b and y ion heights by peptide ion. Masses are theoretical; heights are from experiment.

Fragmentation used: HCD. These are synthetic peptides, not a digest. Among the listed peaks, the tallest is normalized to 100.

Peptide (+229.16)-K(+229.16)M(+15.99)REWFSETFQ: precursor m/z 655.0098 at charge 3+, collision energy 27
908.9764	45.0 (b10^2)
835.4423	62.0 (b9^2)
784.9184	25.0 (b8^2)
720.3971	4.0 (b7^2)
676.8811	6.0 (b6^2)
603.3469	4.0 (b5^2)
510.3073	3.0 (b4^2)
395.1925	4.0 (y3)
294.2177	1.0 (b1^2)
294.1448	43.0 (y2)
147.0764	100.0 (y1)

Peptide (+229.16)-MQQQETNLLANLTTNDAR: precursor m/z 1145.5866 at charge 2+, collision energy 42
1315.6964	4.0 (y12)
1202.6036	5.0 (b8)
1201.6536	3.0 (y11)
1089.5197	15.0 (b7)
1088.5695	6.0 (y10)
975.4767	14.0 (b6)
904.4483	5.0 (y8)
874.4290	14.0 (b5)
790.4053	4.0 (y7)
745.3864	18.0 (b4)
677.3213	4.0 (y6)
617.3278	28.0 (b3)
576.2736	7.0 (y5)
489.2693	39.0 (b2)
488.2463	3.0 (y9^2)
475.2259	4.0 (y4)
361.2107	40.0 (b1)
246.1561	100.0 (y2)
175.1190	28.0 (y1)

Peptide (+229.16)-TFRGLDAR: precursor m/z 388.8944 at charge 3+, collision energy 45
691.4089	2.0 (b4)
531.2885	11.0 (y5)
478.2863	8.0 (b2)
474.2671	2.0 (y4)
460.2636	5.0 (b6^2)
402.7501	2.0 (b5^2)
361.1830	10.0 (y3)
346.2081	4.0 (b4^2)
331.2179	32.0 (b1)
317.6974	8.0 (b3^2)
246.1561	100.0 (y2)
175.1190	56.0 (y1)

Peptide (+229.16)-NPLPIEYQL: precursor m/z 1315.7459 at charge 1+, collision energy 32
1184.6512	6.0 (b8)
1056.5928	8.0 (b7)
972.5400	7.0 (y8)
893.5294	24.0 (b6)
875.4873	1.0 (y7)
764.4868	17.0 (b5)
762.4033	16.0 (y6)
651.4027	5.0 (b4)
554.3500	100.0 (b3)
441.2659	36.0 (b2)
423.2238	2.0 (y3)
344.2131	63.0 (b1)
260.1605	2.0 (y2)

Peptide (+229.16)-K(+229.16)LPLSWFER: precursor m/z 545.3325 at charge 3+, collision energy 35
1183.7604	1.0 (b6)
1047.5621	18.0 (y8)
997.6810	6.0 (b5)
934.4781	73.0 (y7)
910.6490	2.0 (b4)
837.4254	13.0 (y6)
730.4393	39.0 (b8^2)
724.3413	31.0 (y5)
700.5121	11.0 (b2)
665.9180	28.0 (b7^2)
637.3093	9.0 (y4)
592.3838	45.0 (b6^2)
587.4281	17.0 (b1)
499.3441	65.0 (b5^2)
467.7427	4.0 (y7^2)
455.8281	37.0 (b4^2)
451.2299	8.0 (y3)
399.2861	11.0 (b3^2)
350.7597	88.0 (b2^2)
304.1616	4.0 (y2)
294.2177	83.0 (b1^2)
226.1186	2.0 (y3^2)
175.1190	100.0 (y1)

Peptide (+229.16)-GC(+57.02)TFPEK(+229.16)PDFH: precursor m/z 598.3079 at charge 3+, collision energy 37
1098.5781	7.0 (y7)
1001.5254	2.0 (y6)
921.4338	12.0 (b6)
872.4828	4.0 (y5)
819.4235	8.0 (b10^2)
792.3912	1.0 (b5)
745.8893	88.0 (b9^2)
695.3384	28.0 (b4)
688.3759	2.0 (b8^2)
639.8495	45.0 (b7^2)
623.3269	2.0 (y8^2)
549.7927	6.0 (y7^2)
548.2700	46.0 (b3)
515.2249	21.0 (y4)
447.2223	2.0 (b2)
436.7450	3.0 (y5^2)
418.1721	4.0 (y3)
303.1452	39.0 (y2)
287.1917	2.0 (b1)
156.0768	100.0 (y1)

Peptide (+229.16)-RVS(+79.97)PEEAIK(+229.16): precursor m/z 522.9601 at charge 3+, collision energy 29
915.5349	69.0 (y6)
818.4821	5.0 (y5)
689.4395	48.0 (y4)
652.3381	3.0 (b3)
596.3022	13.0 (b8^2)
560.3969	82.0 (y3)
539.7602	40.0 (b7^2)
504.2417	100.0 (b6^2)
489.3598	52.0 (y2)
458.2711	76.0 (y6^2)
439.7204	71.0 (b5^2)
386.2713	3.0 (b1)
376.2757	71.0 (y1)
326.6727	79.0 (b3^2)
280.7021	1.0 (y3^2)
245.1835	2.0 (y2^2)
243.1735	6.0 (b2^2)
193.6393	9.0 (b1^2)

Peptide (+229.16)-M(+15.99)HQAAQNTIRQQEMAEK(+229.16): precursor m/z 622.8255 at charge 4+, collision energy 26
956.9696	9.1 (b14^2)
923.9858	45.5 (y14^2)
891.4493	45.5 (b13^2)
888.4672	63.6 (y13^2)
852.9487	81.8 (y12^2)
836.4385	9.1 (y5)
788.9194	100.0 (y11^2)
731.8979	45.5 (y10^2)
713.3602	9.1 (b4)
707.3959	27.3 (y4)
681.3741	45.5 (y9^2)
661.9945	18.2 (b15^3)
638.3155	36.4 (b14^3)
624.8320	18.2 (y8^2)
594.6353	100.0 (b13^3)
576.3555	72.7 (y3)
568.9682	9.1 (y12^3)
564.2769	9.1 (b8^2)
551.6212	9.1 (b12^3)
514.2645	36.4 (b2)
513.7531	36.4 (b7^2)
505.3183	54.5 (y2)
456.7316	54.5 (b6^2)
392.7023	63.6 (b5^2)
376.2757	36.4 (y1)
357.1837	100.0 (b4^2)
354.2016	9.1 (y4^2)
321.6652	72.7 (b3^2)

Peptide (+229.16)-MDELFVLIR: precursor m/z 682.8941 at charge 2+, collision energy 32
1190.6692	32.0 (b8)
1077.5852	84.0 (b7)
1004.5775	32.0 (y8)
964.5011	90.0 (b6)
889.5505	67.0 (y7)
865.4327	81.0 (b5)
760.5080	28.0 (y6)
718.3643	39.0 (b4)
647.4239	10.0 (y5)
605.2802	29.0 (b3)
500.3555	6.0 (y4)
476.2376	68.0 (b2)
401.2871	6.0 (y3)
361.2107	23.0 (b1)
288.2030	6.0 (y2)
175.1190	100.0 (y1)

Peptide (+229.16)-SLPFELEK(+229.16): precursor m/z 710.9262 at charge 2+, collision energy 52
803.4501	2.0 (b5)
747.4450	2.0 (y4)
674.4075	4.0 (b4)
618.4024	5.0 (y3)
527.3391	2.0 (b3)
505.3183	9.0 (y2)
430.2863	23.0 (b2)
376.2757	18.0 (y1)
317.2022	100.0 (b1)

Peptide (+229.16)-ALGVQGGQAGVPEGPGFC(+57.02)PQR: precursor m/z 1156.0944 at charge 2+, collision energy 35
1897.8973	17.0 (y19)
1840.8759	5.0 (y18)
1741.8075	18.0 (y17)
1613.7489	34.0 (y16)
1556.7274	12.0 (y15)
1499.7059	5.0 (y14)
1450.7852	3.0 (b14)
1393.7637	9.0 (b13)
1371.6473	19.0 (y13)
1300.6102	22.0 (y12)
1243.5889	8.0 (y11)
1167.6683	49.0 (b11)
1144.5204	100.0 (y10)
1068.6000	44.0 (b10)
1047.4677	4.0 (y9)
1011.5784	17.0 (b9)
940.5413	26.0 (b8)
918.4250	64.0 (y8)
861.4036	14.0 (y7)
812.4828	10.0 (b7)
764.3508	2.0 (y6)
755.4613	12.0 (b6)
707.3293	3.0 (y5)
698.4398	31.0 (b5)
570.3813	40.0 (b4)
560.2609	9.0 (y4)
471.3128	53.0 (b3)
414.2914	34.0 (b2)
400.2303	18.0 (y3)
303.1775	1.0 (y2)
301.2073	49.0 (b1)
175.1190	11.0 (y1)

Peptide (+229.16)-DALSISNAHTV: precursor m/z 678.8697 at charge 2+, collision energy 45
1001.5465	4.0 (b8)
930.5094	11.0 (b7)
816.4664	12.0 (b6)
729.4344	11.0 (b5)
616.3503	42.0 (b4)
529.3184	26.0 (b3)
416.2343	26.0 (b2)
356.1928	3.0 (y3)
345.1971	50.0 (b1)
219.1339	7.0 (y2)
118.0863	5.0 (y1)
110.0706	100.0 (imm. H)

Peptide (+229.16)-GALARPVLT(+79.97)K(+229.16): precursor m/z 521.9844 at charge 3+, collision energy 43
698.4510	4.0 (b5)
542.3500	55.0 (b4)
504.3318	11.0 (b8^2)
471.3128	100.0 (b3)
447.7898	17.0 (b7^2)
398.2556	9.0 (b6^2)
376.2757	69.0 (y1)
358.2288	56.0 (b2)
349.7292	81.0 (b5^2)
287.1917	15.0 (b1)

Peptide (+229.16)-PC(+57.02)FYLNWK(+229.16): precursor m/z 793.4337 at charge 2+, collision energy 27
1210.5917	27.0 (b7)
1099.6138	17.0 (y6)
1024.5123	34.0 (b6)
952.5453	32.0 (y5)
910.4694	47.0 (b5)
797.3854	32.0 (b4)
789.4821	25.0 (y4)
676.3979	67.0 (y3)
634.3220	33.0 (b3)
562.3550	52.0 (y2)
487.2536	29.0 (b2)
376.2757	100.0 (y1)